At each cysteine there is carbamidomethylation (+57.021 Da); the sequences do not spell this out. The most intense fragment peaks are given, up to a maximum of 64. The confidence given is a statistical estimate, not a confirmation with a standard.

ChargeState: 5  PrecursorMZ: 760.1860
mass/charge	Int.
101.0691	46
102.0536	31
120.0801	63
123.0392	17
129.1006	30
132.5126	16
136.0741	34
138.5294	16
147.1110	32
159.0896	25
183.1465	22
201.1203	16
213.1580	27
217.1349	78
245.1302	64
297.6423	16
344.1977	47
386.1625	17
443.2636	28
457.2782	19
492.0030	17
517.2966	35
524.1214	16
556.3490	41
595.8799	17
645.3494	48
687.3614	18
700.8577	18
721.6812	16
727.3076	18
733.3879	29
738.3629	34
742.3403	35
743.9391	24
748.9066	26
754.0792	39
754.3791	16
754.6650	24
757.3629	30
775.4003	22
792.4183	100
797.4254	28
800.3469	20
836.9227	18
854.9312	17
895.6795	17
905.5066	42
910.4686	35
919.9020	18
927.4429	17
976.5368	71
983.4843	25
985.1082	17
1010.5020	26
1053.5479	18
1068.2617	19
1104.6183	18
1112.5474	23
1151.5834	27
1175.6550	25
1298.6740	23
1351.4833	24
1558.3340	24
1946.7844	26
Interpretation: MLVVLLQANRDPDAGIDEAQVEQDAQALFQAGELK as its M+1 isotope
Conf.: favoured, 65%
Alternatives: MLVVLLQANRDPDAGIDEAQVEQ(+0.98)DAQALFQAGELK - outside chance, 10%; MLVVLLQANRDPDAGIDEAQ(+0.98)VEQDAQALFQAGELK - outside chance, 10%; MLVVLLQANRDPDAGIDEAQVEQDAQ(+0.98)ALFQAGELK - outside chance, 5%
Organism: Homo sapiens
Measured neutral mass: 3795.894 Da (M+1 peak)
Ion assignments, assuming the first: {"792.4183": "y7+", "217.1349": "a2+", "976.5368": "y9+", "245.1302": "b2+", "120.0801": "immonium F", "645.3494": "y6+", "344.1977": "b3+", "101.0691": "immonium Q", "905.5066": "y8+", "556.3490": "b5+", "517.2966": "y5+", "147.1110": "y1+", "102.0536": "immonium E", "129.1006": "y1-H2O+", "733.3879": "b13++", "797.4254": "b15++", "443.2636": "b4+", "213.1580": "int(LV)", "1151.5834": "y32+++", "1175.6550": "y11+", "775.4003": "y7-NH3+", "1104.6183": "y10+", "700.8577": "y13-H2O++", "386.1625": "int(DAQA)"}

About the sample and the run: The biological source of the sample is Homo sapiens. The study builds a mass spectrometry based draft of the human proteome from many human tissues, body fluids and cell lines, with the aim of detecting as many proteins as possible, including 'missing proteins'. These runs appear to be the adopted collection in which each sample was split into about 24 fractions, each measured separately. Proteins were cut into peptides with trypsin. MS2 fragmentation method: HCD.